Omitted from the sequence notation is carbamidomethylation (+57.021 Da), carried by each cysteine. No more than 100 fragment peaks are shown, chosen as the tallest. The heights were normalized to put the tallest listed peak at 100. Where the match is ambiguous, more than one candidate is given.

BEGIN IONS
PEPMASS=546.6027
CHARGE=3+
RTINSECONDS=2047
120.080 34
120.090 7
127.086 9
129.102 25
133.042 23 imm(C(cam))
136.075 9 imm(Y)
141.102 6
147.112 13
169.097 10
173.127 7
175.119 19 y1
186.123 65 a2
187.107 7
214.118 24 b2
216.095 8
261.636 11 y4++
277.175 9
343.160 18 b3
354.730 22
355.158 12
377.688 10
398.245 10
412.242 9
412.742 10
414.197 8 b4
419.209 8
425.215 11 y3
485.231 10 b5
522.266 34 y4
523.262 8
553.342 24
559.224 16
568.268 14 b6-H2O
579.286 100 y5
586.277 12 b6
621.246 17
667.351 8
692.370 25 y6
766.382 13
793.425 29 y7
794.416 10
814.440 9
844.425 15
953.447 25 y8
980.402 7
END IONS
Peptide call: NVEAATVCTLGPSYR
Probability: 0.99
PTMs: only the fixed ones | Formula: C69H112N20O24S | Calculated mass: 1636.7879 Da | Precursor mass error: -1.0 ppm | Matched intensity: 56% | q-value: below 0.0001 | Source protein: Paired amphipathic helix protein sin-3 (sin-3, A5JYW9) | Position in protein: 792-806 | Protein's organism: Caenorhabditis elegans | Observed mass: 1636.786 Da | Stretches of unproven order: N1-V2, S13-Y14

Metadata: Sample species: Caenorhabditis elegans. Sample conditions: material: embryos; treatment: heat stress (26 °C); extract: GFP-Trap immunoprecipitation. The protease here was trypsin. Recorded with HCD fragmentation (instrument: Orbitrap Exploris 480).